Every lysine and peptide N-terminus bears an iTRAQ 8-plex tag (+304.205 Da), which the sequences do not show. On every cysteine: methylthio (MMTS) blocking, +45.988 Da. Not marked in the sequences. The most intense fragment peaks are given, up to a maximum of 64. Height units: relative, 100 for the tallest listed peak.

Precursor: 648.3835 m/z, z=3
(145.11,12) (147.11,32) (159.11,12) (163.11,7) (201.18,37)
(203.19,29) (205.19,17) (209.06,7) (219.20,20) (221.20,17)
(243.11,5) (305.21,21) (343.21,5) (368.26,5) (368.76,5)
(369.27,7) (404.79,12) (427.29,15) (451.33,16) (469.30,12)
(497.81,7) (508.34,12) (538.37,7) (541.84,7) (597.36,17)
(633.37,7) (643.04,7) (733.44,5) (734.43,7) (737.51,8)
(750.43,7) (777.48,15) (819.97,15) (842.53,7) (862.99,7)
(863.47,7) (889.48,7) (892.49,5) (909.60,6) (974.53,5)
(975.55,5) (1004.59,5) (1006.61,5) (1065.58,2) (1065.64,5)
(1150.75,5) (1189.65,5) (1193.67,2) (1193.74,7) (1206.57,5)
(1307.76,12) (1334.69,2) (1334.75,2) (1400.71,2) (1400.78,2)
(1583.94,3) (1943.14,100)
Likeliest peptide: KAEGAQNQGK
Reliability: 99%
Formula: C62[13C]21H143N24[15N]3O25
Precursor mass error: -4.0 ppm
Intensity explained: 37%
Bonds covered: 8 of 9
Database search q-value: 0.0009
Protein match: Ribosome-binding protein 1 (RRBP1, Q9P2E9)
Protein's organism: Homo sapiens
Precursor neutral mass: 1942.129 Da
Order not fixed by the main ion series: A2-E3
Identified fragments: 451.33 -> y1, 508.34 -> y2, 750.43 -> y4, 737.51 -> b1, 369.27 -> b1²⁺, 469.30 -> b3²⁺, 497.81 -> b4²⁺, 1065.64 -> b5, 597.36 -> b6²⁺, 1307.76 -> b7, 909.60 -> a3, 1943.14 -> prec, 305.21 -> tag ion

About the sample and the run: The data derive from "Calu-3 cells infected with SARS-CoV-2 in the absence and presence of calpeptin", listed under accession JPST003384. organism=Homo sapiens. Conditions of this sample: strain: Calu-3; material: cells. The protease used was trypsin. Recorded on TripleTOF 5600.